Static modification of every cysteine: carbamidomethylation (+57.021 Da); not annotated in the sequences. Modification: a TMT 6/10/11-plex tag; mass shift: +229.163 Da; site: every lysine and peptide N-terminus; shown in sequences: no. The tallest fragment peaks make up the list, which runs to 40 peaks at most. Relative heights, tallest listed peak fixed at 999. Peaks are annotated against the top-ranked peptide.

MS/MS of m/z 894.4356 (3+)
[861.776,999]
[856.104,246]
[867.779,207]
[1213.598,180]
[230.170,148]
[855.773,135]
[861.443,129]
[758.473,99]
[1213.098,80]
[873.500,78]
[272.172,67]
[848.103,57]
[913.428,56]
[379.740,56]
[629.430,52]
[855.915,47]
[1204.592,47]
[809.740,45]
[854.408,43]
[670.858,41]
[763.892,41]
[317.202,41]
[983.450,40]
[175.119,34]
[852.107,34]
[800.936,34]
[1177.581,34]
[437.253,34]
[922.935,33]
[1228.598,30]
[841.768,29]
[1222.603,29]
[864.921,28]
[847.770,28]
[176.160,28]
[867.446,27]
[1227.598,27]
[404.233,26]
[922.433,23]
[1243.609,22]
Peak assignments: 175.119 y1, 230.170 intact tag, 272.172 y2, 317.202 b1, 379.740 y4 2+, 404.233 b2, 437.253 y5 2+, 629.430 y3, 670.858 b8 2+, 758.473 y4, 763.892 b10 2+, 800.936 y10-H3PO4 2+, 854.408 b6, 855.915 b12-H3PO4 2+, 861.776 parent-H3PO4 3+, 873.500 y5, 913.428 b13-H3PO4 2+, 983.450 b7, 1243.609 y9-H3PO4
Putative peptide: SSSFSEEKGES(ph)DDEKPR, 99%
Mods: phosphorylation on S11; Elemental formula: C101[13C]12H181N25[15N]3O44P; Precursor error: +0.4 ppm; Intensity explained: 57%; Protein's organism: Rattus norvegicus; Precursor neutral mass: 2680.285 Da; Order taken from the database: S3-E6, G9-E10, S11-D12

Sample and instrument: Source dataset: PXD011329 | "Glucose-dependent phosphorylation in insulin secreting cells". The sample derives from Rattus norvegicus. RIPA lysis, TCEP reduction, iodoacetamide alkylation, methanol/chloroform precipitation, trypsin/LysC digestion, TMT10plex labelling and pooling, TiO2 phosphopeptide enrichment; nano RP-LC MS/MS on an LTQ Orbitrap Elite with C18 PepMap columns. Sample conditions: strain: INS-1E; material: cell lysate; medium: Krebs-Ringer bicarbonate HEPES buffer; extract: TiO2 phosphopeptide-enriched; multiplexed conditions: high glucose 16.7 mM and low glucose 2.5 mM at 5, 30 and 60 min. The peptides result from digestion with trypsin. Acquisition was done on LTQ Orbitrap Elite.